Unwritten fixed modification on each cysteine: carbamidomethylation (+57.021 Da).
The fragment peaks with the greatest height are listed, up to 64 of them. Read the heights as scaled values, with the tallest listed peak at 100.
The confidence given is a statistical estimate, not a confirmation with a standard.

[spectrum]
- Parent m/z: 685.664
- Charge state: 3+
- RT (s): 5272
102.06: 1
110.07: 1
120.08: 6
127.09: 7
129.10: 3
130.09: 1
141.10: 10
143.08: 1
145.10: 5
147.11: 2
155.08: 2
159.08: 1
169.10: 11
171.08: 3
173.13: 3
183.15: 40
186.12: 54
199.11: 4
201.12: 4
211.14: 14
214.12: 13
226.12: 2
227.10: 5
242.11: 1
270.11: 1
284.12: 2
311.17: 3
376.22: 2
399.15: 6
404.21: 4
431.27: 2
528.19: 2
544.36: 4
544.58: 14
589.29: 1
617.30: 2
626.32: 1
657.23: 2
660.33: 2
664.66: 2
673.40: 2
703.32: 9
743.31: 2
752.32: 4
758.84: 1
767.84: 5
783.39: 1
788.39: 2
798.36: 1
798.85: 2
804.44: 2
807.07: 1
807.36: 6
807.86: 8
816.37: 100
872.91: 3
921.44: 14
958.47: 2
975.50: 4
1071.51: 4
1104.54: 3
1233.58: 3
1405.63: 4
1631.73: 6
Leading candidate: NVPIPEGDEEGNMELRQK
Conf.: 0.99
Mods: none
Bond coverage: 13 of 17
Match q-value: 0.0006
Protein match: Protein kinase C alpha type (PRKCA, P17252)
Protein positions: 287-304
Precursor neutral mass: 2053.970 Da
Residues the ladder does not order: N1-V2, G7-D8, G11-N12, R16-Q17
Interpreted peaks: immonium E (102.06), y1-18 (129.10), y1-17 (130.09), y1 (147.11), internal-PI-28 (183.15), a2 (186.12), internal-PE-28 (199.11), internal-PI (211.14), b2 (214.12), internal-PE (227.10), internal-PEG (284.12), b3 (311.17), internal-PEGD (399.15), y3 (431.27), internal-PEGDE (528.19), y4 (544.36), y10(2+) (617.30), internal-PEGDEE (657.23), y5 (673.40), y12(2+) (703.32), y13-18(2+) (758.84), y13(2+) (767.84), y6 (804.44), y14-18(2+) (807.36), y14-17(2+) (807.86), y14(2+) (816.37), y15(2+) (872.91), y16(2+) (921.44), y8 (975.50), y9 (1104.54), y10 (1233.58), y12 (1405.63), y14 (1631.73)

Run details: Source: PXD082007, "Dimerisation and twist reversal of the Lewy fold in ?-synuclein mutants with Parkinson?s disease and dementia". Source organism: Homo sapiens. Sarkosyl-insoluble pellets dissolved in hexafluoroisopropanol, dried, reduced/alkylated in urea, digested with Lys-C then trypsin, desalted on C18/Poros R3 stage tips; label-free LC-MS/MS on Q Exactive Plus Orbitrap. Cleaved with trypsin. How were the ions fragmented? By HCD.